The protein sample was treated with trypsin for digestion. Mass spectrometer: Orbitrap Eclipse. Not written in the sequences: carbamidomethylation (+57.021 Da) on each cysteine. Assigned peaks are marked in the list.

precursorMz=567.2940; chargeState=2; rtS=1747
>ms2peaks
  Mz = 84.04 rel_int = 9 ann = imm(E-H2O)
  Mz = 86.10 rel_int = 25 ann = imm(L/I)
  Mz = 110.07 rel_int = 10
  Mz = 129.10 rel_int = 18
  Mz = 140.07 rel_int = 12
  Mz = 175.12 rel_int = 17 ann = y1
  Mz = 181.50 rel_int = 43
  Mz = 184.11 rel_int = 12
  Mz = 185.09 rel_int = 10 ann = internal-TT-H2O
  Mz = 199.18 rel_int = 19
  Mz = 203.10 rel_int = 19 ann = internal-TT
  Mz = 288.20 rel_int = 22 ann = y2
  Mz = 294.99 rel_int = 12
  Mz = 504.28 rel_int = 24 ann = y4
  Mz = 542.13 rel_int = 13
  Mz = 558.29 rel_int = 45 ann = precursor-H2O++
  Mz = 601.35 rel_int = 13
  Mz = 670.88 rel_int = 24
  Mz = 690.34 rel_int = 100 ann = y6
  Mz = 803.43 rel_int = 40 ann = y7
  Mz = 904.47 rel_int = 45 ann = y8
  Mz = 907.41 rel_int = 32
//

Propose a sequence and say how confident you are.
QTTLGESELR
How sure: 0.99

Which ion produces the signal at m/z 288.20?
m/z: 288.20 | Ion: y2 | Description: the last 2 residues (LR), charge 1+